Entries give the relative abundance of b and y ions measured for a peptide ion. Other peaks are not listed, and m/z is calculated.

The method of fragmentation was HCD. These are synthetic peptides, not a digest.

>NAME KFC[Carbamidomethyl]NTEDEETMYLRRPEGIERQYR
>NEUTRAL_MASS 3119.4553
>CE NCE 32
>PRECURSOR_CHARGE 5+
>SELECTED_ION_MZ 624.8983
[895.76, 100] "y21^3+" / [175.12, 92] "y1" / [781.05, 87] "y18^3+" / [857.75, 75] "y20^3+" / [574.30, 67] "y9^2+" /
[742.71, 63] "y17^3+" / [656.68, 58] "y15^3+" / [824.06, 50] "y19^3+" / [699.69, 42] "y16^3+" / [311.67, 38] "y4^2+" /
[276.17, 33] "b2" / [461.25, 33] "y7^2+" / [949.10, 25] "y22^3+" / [579.32, 21] "y13^3+" / [623.00, 21] "y14^3+" /
[895.36, 21] "b7" / [436.20, 17] "b3" / [466.24, 17] "y3" / [338.18, 12] "y2" / [435.23, 12] "y10^3+" /
[525.77, 12] "y8^2+" / [550.24, 12] "b4" / [487.27, 8] "y11^3+"

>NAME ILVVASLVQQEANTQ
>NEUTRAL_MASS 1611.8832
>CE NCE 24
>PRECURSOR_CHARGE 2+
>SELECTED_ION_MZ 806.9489
[248.12, 100] "y2" / [326.24, 77] "b3" / [147.08, 74] "y1" / [227.18, 73] "b2" / [795.53, 60] "b8" /
[818.36, 58] "y7" / [696.47, 53] "b7" / [496.35, 43] "b5" / [425.31, 36] "b4" / [690.31, 35] "y6" /
[583.38, 34] "b6" / [362.17, 33] "y3" / [917.43, 27] "y8" / [1180.69, 25] "b11" / [1466.82, 22] "b14" /
[433.20, 21] "y4" / [562.25, 19] "y5" / [923.59, 18] "b9" / [1051.65, 18] "b10" / [1251.73, 17] "b12" /
[1188.59, 16] "y11" / [1117.55, 15] "y10" / [1287.65, 9] "y12" / [1365.77, 9] "b13" / [1030.52, 7] "y9" /
[1386.72, 2] "y13"

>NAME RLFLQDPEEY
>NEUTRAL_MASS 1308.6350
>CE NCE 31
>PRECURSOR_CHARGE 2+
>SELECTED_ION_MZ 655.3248
[773.43, 100] "b6" / [182.08, 50] "y1" / [999.53, 43] "b8" / [658.40, 35] "b5" / [1128.57, 22] "b9" /
[530.34, 16] "b4" / [537.22, 16] "y4" / [417.26, 11] "b3" / [435.75, 7] "b7^2+" / [311.12, 6] "y2" /
[270.19, 5] "b2" / [387.22, 5] "b6^2+" / [652.25, 3] "y5" / [870.48, 3] "b7" / [329.71, 2] "b5^2+" /
[500.27, 1] "b8^2+" / [564.79, 1] "b9^2+"

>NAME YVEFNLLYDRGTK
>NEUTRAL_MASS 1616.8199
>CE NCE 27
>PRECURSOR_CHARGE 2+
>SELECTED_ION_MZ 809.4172
[678.35, 100] "y11^2+" / [852.46, 75] "y7" / [263.14, 62] "b2" / [739.37, 62] "y6" / [392.18, 50] "b3" /
[461.28, 38] "y4" / [613.83, 38] "y10^2+" / [965.54, 38] "y8" / [1079.58, 38] "y9" / [1226.65, 38] "y10" /
[1355.70, 38] "y11" / [576.31, 25] "y5" / [727.89, 25] "y12^2+" / [766.38, 12] "b6"